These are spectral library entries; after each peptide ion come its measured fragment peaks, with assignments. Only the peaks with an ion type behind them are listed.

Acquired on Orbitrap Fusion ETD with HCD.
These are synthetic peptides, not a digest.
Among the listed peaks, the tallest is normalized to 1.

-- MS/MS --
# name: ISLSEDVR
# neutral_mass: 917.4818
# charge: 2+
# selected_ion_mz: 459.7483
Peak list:
102.055:0.012 immonium E
173.128:0.328 a2
175.119:0.093 y1
183.113:0.050 b2-H2O
201.123:0.303 b2
217.081:0.013 internal SE
245.077:0.010 internal ED
257.162:0.011 y2-NH3
274.187:0.462 y2
296.196:0.099 b3-H2O
359.690:0.022 y6^2
394.200:0.014 y7-H2O^2
450.745:0.014 parent-H2O^2
518.256:0.103 y4
605.288:0.570 y5
700.364:0.025 y6-H2O
718.372:0.656 y6
787.396:0.066 y7-H2O
788.375:0.019 y7-NH3
805.405:1.000 y7
Estimated confidence: 99%

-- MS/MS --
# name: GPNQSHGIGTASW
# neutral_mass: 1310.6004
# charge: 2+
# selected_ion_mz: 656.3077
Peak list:
101.071:0.045 immonium Q
110.071:0.180 immonium H
127.086:0.126 a2
155.081:0.123 b2
159.077:0.058 internal GT
159.091:0.257 immonium W
205.097:0.757 y1
212.103:0.089 internal PN
274.117:0.079 y2-H2O
292.129:1.000 y2
317.146:0.046 internal GTAS
345.155:0.042 y3-H2O
363.168:0.050 y3
466.224:0.108 b10-H2O^2
501.741:0.098 b11-H2O^2
503.225:0.050 y5-H2O
510.747:0.042 b11^2
521.241:0.043 y5
545.256:0.144 b12-H2O^2
554.264:0.119 b12^2
621.274:0.125 b6
647.303:0.125 parent-H2O^2
647.796:0.043 parent-NH3^2
678.294:0.094 b7
763.385:0.049 a8
791.376:0.304 b8
848.398:0.097 b9
915.431:0.090 y9
931.441:0.109 b10-H2O
932.429:0.043 b10-NH3
949.443:0.248 b10
992.491:0.090 a11
1002.463:0.179 b11-H2O
1020.481:0.532 b11
1089.490:0.227 b12-H2O
1107.509:0.346 b12
1157.523:0.044 y11
Estimated confidence: 99%